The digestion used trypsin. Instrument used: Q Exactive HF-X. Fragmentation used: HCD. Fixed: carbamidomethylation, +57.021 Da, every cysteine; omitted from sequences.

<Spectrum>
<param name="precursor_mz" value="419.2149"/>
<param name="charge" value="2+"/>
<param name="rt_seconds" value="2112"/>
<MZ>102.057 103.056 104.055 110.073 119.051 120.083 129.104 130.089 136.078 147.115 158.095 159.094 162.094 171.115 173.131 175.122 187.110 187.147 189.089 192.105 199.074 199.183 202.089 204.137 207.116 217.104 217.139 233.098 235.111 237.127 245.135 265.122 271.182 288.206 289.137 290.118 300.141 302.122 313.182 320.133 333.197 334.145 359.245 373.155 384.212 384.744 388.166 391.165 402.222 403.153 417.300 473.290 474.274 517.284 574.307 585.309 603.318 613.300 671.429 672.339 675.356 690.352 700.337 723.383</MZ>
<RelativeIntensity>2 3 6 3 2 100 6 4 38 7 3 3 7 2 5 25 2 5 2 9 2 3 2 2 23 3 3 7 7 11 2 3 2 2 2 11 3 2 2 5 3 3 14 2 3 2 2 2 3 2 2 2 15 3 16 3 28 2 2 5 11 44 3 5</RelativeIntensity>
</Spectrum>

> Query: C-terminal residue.
That is arginine (R).

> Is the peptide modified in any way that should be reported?
No, none.

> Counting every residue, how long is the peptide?
Peptide length = 7 residues.

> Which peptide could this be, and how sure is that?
{"FSEDALR": "99%"}

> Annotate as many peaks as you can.
175.122 [y1], 288.206 [y2], 359.245 [y3], 474.274 [y4], 603.318 [y5], 690.352 [y6], 235.111 [b2], 158.095 [y1-NH3], 271.182 [y2-NH3], 585.309 [y5-H2O], 672.339 [y6-H2O], 207.116 [a2], 403.153 [int(SEDA)], 102.057 [E immonium], 120.083 [F immonium]

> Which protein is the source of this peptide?
CCA-adding enzyme (cca, A0A1D2KUV8, Brochothrix thermosphacta), residues 152 to 158.

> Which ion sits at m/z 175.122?
The ion at m/z 175.122 is y1, corresponding to the last residue (R), charge 1+.

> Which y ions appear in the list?
y1, y2, y3, y4, y5 and y6.